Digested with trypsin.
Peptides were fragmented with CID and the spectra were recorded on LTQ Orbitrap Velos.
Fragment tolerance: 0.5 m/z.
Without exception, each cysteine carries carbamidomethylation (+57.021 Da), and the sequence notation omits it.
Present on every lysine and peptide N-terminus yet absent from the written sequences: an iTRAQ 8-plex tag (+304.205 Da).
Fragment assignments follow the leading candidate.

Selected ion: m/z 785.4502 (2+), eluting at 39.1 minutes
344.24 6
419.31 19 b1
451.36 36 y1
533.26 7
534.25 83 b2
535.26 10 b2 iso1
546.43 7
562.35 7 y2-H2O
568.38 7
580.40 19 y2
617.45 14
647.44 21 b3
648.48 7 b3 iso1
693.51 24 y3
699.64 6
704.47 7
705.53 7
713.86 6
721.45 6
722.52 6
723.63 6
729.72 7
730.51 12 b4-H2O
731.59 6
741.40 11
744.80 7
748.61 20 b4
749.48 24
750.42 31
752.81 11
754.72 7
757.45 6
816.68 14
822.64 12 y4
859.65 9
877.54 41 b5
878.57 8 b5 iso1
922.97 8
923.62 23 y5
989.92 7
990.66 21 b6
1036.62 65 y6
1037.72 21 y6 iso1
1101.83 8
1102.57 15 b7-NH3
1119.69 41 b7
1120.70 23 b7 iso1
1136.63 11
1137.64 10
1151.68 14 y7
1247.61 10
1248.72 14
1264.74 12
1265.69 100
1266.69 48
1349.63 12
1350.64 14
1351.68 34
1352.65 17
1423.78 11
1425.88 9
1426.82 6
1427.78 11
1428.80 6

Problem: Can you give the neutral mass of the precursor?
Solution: Multiplying (m/z − 1.00728) by 2 gives a neutral mass of 1568.886 Da.

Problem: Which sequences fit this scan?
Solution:
- NDLTEIEK (99%)